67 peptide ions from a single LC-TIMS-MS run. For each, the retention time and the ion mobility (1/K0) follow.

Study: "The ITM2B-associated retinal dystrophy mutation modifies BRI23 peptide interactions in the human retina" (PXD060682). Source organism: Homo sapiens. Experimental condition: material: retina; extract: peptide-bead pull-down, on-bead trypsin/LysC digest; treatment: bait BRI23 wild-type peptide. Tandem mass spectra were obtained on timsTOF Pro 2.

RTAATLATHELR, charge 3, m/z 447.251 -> 1/K0 0.805, RT 9.9 min
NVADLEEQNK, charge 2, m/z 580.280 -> 1/K0 0.888, RT 10.8 min
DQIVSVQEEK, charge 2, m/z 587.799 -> 1/K0 0.910, RT 12.9 min
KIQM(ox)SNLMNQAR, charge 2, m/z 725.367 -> 1/K0 0.999, RT 20.3 min
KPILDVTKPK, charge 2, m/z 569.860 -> 1/K0 0.931, RT 11.7 min
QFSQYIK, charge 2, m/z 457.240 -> 1/K0 0.823, RT 17.6 min
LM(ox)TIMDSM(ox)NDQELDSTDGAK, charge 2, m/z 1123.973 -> 1/K0 1.231, RT 32.6 min
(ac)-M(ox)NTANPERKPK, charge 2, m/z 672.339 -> 1/K0 0.972, RT 6.7 min
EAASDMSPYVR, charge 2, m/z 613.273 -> 1/K0 0.914, RT 15.9 min
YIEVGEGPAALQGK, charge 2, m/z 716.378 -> 1/K0 0.999, RT 24.0 min
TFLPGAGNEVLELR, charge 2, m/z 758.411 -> 1/K0 1.027, RT 35.6 min
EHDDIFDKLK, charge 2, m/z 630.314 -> 1/K0 0.973, RT 21.8 min
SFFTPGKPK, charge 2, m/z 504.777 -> 1/K0 0.868, RT 15.0 min
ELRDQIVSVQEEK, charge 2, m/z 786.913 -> 1/K0 1.066, RT 16.9 min
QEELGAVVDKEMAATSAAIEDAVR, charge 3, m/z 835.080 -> 1/K0 1.121, RT 42.2 min
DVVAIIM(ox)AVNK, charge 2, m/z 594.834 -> 1/K0 0.923, RT 40.9 min
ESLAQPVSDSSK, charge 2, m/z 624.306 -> 1/K0 0.940, RT 10.4 min
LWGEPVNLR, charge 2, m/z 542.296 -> 1/K0 0.872, RT 28.6 min
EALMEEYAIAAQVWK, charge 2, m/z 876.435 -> 1/K0 1.204, RT 41.6 min
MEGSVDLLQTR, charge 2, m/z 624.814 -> 1/K0 0.962, RT 24.5 min
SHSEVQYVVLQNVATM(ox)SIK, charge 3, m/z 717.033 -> 1/K0 1.001, RT 36.6 min
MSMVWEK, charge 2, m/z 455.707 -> 1/K0 0.791, RT 22.8 min
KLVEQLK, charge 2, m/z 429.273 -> 1/K0 0.799, RT 9.2 min
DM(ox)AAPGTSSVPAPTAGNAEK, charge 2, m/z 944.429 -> 1/K0 1.118, RT 16.7 min
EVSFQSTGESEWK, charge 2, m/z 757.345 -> 1/K0 1.011, RT 21.9 min
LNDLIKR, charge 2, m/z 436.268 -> 1/K0 0.791, RT 11.0 min
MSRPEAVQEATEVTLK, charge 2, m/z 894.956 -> 1/K0 1.132, RT 22.5 min
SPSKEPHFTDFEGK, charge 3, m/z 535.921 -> 1/K0 0.863, RT 15.4 min
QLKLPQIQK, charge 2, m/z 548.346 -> 1/K0 0.897, RT 21.2 min
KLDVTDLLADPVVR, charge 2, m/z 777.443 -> 1/K0 1.064, RT 36.4 min
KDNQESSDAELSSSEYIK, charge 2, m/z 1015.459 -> 1/K0 1.178, RT 16.3 min
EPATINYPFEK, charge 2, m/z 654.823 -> 1/K0 0.961, RT 26.3 min
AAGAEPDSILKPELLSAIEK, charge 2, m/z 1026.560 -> 1/K0 1.199, RT 37.5 min
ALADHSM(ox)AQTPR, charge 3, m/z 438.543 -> 1/K0 0.759, RT 6.6 min
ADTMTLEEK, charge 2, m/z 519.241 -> 1/K0 0.846, RT 12.1 min
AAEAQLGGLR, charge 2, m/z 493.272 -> 1/K0 0.822, RT 15.0 min
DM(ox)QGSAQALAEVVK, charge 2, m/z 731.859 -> 1/K0 1.016, RT 31.7 min
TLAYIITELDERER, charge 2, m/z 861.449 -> 1/K0 1.126, RT 37.5 min
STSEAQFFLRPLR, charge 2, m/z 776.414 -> 1/K0 1.075, RT 32.3 min
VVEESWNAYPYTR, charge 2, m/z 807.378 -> 1/K0 1.058, RT 26.0 min
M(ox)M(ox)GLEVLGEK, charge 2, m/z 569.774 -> 1/K0 0.847, RT 32.4 min
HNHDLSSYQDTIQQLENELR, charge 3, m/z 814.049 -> 1/K0 0.923, RT 38.5 min
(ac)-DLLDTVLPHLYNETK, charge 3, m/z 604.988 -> 1/K0 0.886, RT 41.8 min
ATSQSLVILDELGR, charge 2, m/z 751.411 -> 1/K0 1.020, RT 37.3 min
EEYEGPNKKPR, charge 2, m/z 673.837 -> 1/K0 0.916, RT 5.2 min
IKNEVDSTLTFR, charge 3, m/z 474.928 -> 1/K0 0.786, RT 20.5 min
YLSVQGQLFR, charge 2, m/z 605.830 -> 1/K0 0.931, RT 30.7 min
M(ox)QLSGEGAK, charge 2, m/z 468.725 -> 1/K0 0.802, RT 8.9 min
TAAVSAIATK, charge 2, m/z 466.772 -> 1/K0 0.793, RT 11.2 min
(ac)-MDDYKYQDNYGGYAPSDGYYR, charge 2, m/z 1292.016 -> 1/K0 1.235, RT 28.9 min
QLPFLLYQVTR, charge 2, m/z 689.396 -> 1/K0 0.985, RT 41.5 min
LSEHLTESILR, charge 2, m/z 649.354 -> 1/K0 0.975, RT 23.4 min
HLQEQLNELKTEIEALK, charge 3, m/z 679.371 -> 1/K0 0.976, RT 37.4 min
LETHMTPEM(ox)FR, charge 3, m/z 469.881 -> 1/K0 0.781, RT 23.5 min
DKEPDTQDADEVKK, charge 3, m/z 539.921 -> 1/K0 0.811, RT 6.5 min
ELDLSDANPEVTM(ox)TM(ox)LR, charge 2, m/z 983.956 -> 1/K0 1.167, RT 38.6 min
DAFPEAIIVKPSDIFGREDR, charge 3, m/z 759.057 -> 1/K0 0.976, RT 37.8 min
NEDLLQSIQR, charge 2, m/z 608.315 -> 1/K0 0.920, RT 27.2 min
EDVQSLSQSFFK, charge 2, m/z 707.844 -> 1/K0 0.991, RT 34.3 min
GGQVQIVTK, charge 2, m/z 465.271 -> 1/K0 0.802, RT 10.6 min
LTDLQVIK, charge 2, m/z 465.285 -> 1/K0 0.823, RT 21.9 min
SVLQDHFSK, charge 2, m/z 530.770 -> 1/K0 0.877, RT 13.3 min
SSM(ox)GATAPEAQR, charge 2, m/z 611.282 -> 1/K0 0.873, RT 5.9 min
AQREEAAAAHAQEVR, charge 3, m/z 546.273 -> 1/K0 0.859, RT 6.5 min
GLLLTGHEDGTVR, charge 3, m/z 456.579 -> 1/K0 0.797, RT 18.5 min
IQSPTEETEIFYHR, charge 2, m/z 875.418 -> 1/K0 1.148, RT 26.0 min
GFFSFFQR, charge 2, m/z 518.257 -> 1/K0 0.850, RT 40.6 min